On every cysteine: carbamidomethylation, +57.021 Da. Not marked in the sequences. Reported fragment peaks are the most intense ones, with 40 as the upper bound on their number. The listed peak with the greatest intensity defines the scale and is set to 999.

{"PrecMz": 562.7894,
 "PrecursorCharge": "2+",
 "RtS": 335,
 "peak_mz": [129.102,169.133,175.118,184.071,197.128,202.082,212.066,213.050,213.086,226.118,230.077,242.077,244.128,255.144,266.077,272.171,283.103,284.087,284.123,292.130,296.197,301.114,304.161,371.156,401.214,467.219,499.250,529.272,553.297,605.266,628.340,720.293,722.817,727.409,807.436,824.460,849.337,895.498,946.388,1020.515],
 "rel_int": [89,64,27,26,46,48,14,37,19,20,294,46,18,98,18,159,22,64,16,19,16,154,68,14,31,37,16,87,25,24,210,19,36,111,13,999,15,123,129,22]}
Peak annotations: 175.118 (y1); 272.171 (y2); 401.214 (y3); 529.272 (y4); 628.340 (y5); 727.409 (y6); 824.460 (y7); 895.498 (y8); 230.077 (b2); 301.114 (b3); 255.144 (y2-NH3); 807.436 (y7-NH3); 212.066 (b2-H2O); 213.050 (b2-NH3); 283.103 (b3-H2O); 284.087 (b3-NH3); 202.082 (a2); 169.133 (int(PV-CO)); 197.128 (int(PV)); 284.123 (int(DAP)); 296.197 (int(PVV)); 553.297 (int(PVVQE))
Peptide: NDAPVVQEPR (prob. 0.99)
PTMs: none; Elemental formula: C47H77N15O17; Monoisotopic mass: 1123.5622 Da; Explained intensity: 81%; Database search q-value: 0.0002; Stretches of unproven order: N1-D2

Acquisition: Peptides were produced with trypsin as the protease. The mass spectrometer was Orbitrap Fusion Lumos.